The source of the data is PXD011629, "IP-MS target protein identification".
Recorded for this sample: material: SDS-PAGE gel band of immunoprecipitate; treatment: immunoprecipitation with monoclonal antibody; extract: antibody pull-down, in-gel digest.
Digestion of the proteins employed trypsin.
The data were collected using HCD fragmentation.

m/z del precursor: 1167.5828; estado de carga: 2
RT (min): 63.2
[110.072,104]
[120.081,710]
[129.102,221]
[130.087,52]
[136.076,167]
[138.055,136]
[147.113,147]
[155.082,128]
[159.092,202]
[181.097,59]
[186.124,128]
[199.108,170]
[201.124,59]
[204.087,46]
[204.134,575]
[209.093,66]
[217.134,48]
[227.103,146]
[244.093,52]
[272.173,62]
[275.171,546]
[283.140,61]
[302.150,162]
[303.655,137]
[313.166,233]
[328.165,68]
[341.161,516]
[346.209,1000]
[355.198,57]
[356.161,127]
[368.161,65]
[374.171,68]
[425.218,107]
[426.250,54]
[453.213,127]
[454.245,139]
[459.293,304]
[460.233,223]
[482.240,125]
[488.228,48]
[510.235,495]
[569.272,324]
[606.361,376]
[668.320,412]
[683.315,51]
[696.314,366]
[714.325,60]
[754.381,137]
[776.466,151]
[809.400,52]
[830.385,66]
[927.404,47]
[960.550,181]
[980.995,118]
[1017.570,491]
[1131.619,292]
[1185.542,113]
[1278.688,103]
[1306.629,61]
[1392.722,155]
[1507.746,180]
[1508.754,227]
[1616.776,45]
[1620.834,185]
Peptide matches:
* EPFPGWIDNFNGPSGLFIAAGK (high)
PTMs: none
Molecular formula: C111H156N26O30
Calculated monoisotopic mass: 2333.1481 Da
Mass error: +1.3 ppm
Matched intensity: 80%
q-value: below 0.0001
Observed mass: 2333.151 Da
Ions assigned: immonium F (120.081), y1-18 (129.102), y1-17 (130.087), y1 (147.113), internal PG (155.082), immonium W (159.092), y2-18 (186.124), a2 (199.108), y2 (204.134), b2-18 (209.093), b2 (227.103), y3 (275.171), internal FPG (302.150), internal PGW (341.161), y4 (346.209), internal PSGL (355.198), b3-18 (356.161), b3 (374.171), b4-18 (453.213), internal PGWI (454.245), y5 (459.293), internal FPGW (488.228), b5-18 (510.235), internal PGWID (569.272), y6 (606.361), internal PGWIDN (683.315), b6-18 (696.314), b6 (714.325), y15^2 (754.381), y8 (776.466), b7-18 (809.400), y10 (960.550), y19^2 (980.995), y11 (1017.570), y12 (1131.619), b10-18 (1185.542), y13 (1278.688), y14 (1392.722), y15 (1507.746), y15 13C (1508.754), y16 (1620.834)